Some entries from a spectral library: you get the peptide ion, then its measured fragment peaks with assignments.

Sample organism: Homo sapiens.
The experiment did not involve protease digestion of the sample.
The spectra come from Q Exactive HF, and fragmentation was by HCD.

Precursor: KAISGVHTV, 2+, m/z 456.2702
70.07: 7
72.08: 7 "immonium V"
74.06: 9 "immonium T"
84.08: 100 "immonium K-NH3"
86.10: 9 "immonium L/I"
101.11: 11 "a1"
110.07: 41 "immonium H"
129.10: 86
155.12: 9
182.13: 5 "b2-H2O"
183.11: 10 "b2-NH3"
197.17: 4
200.14: 10 "b2"
201.12: 4 "y2-H2O"
219.13: 16 "y2"
239.11: 6 "internal HT"
295.21: 4 "b3-H2O"
313.22: 5 "b3"
338.18: 15 "y3-H2O"
338.69: 5 "b7-NH3++"
347.21: 14 "b7++"
356.19: 16 "y3"
374.73: 4
381.19: 5 "internal SGVH"
388.72: 3 "b8-H2O++"
397.73: 10 "b8++"
406.74: 7
438.75: 6
447.26: 12 "parent-H2O++"
482.24: 4
494.27: 6 "y5-H2O"
556.35: 11 "b6"
565.31: 4
581.30: 6 "y6-H2O"
599.32: 10 "y6"
693.41: 5 "b7"
694.39: 6 "y7-H2O"
712.40: 7 "y7"
765.43: 7 "y8-H2O"
783.44: 7 "y8"
Reliability: secure, 99%

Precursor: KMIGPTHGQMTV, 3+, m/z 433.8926
101.07: 6 "immonium Q"
101.11: 5 "a1"
102.06: 7
102.09: 4
104.05: 31 "immonium M"
110.07: 15 "immonium H"
118.09: 60 "y1"
120.08: 6
129.10: 100
132.10: 15
136.08: 6
167.12: 6
173.13: 9
186.09: 5 "internal GQ"
201.12: 6 "y2-H2O"
202.11: 6
213.04: 9
215.12: 5
217.14: 10
219.13: 27 "y2"
240.13: 4
243.12: 5 "b2-NH3"
260.14: 6 "b2"
327.22: 7
334.73: 8
373.23: 5 "b3"
411.72: 8 "b8++"
420.23: 24
461.75: 12
467.24: 11 "b9-NH3++"
475.75: 60 "b9++"
488.76: 6
494.76: 4
503.27: 14
541.27: 5 "b10++"
578.27: 6
585.37: 5
691.35: 9
822.39: 8
905.43: 4
Reliability: secure, 99%

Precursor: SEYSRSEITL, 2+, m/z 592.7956
84.05: 4 "immonium E-H2O"
84.08: 12
86.10: 100 "immonium L/I"
102.06: 6 "immonium E"
110.07: 7
120.08: 6
126.06: 6
129.10: 16
132.10: 46 "y1"
136.08: 29 "immonium Y"
154.05: 10
171.08: 12
185.17: 10
187.14: 15
189.09: 60 "a2"
212.61: 9
213.16: 7
215.14: 21 "y2-H2O"
217.08: 53 "b2"
233.15: 75 "y2"
239.10: 8
285.01: 12
299.06: 7
355.07: 37
420.18: 4 "b7++"
462.72: 6
527.25: 5 "b9++"
623.28: 12 "b5"
736.36: 7
793.42: 6
805.44: 11 "y7"
811.36: 7 "a7"
819.40: 5
837.41: 6
839.35: 67 "b7"
924.44: 10 "a8"
952.44: 38 "b8"
968.51: 28 "y8"
1035.47: 8 "b9-H2O"
1053.49: 10 "b9"
Reliability: secure, 99%